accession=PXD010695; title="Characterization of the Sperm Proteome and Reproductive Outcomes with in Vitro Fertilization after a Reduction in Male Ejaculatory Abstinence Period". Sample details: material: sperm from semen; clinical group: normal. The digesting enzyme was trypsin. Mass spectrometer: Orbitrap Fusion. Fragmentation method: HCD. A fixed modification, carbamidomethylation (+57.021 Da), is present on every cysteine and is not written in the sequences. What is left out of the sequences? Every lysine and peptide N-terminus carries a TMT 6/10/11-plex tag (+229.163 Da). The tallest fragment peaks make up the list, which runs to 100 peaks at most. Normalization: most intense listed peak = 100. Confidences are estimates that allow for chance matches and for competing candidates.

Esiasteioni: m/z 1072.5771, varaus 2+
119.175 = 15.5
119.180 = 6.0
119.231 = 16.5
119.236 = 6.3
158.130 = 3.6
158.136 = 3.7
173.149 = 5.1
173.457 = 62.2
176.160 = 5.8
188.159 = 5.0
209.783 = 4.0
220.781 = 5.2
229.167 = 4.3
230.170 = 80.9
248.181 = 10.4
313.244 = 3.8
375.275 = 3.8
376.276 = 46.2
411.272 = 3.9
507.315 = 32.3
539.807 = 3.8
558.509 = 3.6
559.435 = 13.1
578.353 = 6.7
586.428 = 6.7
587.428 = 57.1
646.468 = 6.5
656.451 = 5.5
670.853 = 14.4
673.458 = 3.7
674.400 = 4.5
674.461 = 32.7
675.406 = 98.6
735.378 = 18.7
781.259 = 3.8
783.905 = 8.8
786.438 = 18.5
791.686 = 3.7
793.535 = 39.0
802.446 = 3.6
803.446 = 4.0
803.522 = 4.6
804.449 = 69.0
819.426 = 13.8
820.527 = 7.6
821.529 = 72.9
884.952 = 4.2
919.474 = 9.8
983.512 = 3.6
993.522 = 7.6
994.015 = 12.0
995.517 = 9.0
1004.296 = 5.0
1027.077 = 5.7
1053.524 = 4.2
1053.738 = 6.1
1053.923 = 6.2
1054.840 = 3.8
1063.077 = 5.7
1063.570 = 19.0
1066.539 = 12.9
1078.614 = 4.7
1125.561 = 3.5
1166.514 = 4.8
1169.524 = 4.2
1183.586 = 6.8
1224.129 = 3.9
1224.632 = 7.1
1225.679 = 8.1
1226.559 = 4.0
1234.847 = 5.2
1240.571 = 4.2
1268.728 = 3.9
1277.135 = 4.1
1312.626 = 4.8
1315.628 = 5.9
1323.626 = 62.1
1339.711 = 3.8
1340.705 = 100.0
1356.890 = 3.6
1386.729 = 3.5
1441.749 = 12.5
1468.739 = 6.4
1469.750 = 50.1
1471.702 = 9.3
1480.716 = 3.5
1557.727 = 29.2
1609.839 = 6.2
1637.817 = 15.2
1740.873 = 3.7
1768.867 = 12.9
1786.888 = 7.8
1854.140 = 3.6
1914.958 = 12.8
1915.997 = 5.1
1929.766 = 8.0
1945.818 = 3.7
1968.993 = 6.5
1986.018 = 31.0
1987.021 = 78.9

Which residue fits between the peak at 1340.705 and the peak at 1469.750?
The difference is 129.045, which corresponds to glutamate (E), residue mass 129.043.

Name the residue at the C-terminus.
Lysine, symbol K.

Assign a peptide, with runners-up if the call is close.
KSFPCFDEPAMK [99%]

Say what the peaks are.
376.276 y1+ | 507.315 y2+ | 578.353 y3+ | 675.406 y4+ | 804.449 y5+ | 919.474 y6+ | 1066.539 y7+ | 1323.626 y9+ | 1557.727 y11+ | 587.428 b1+ | 674.461 b2+ | 821.529 b3+ | 1078.614 b5+ | 1225.679 b6+ | 1340.705 b7+ | 670.853 b7++ | 1469.750 b8+ | 735.378 b8++ | 783.905 b9++ | 819.426 b10++ | 1768.867 b11+ | 884.952 b11++ | 786.438 y5-H2O+ | 656.451 b2-H2O+ | 803.522 b3-H2O+ | 559.435 a1+ | 646.468 a2+ | 793.535 a3+ | 1441.749 a8+ | 1063.570 parent-H2O++ | 230.170 tag ion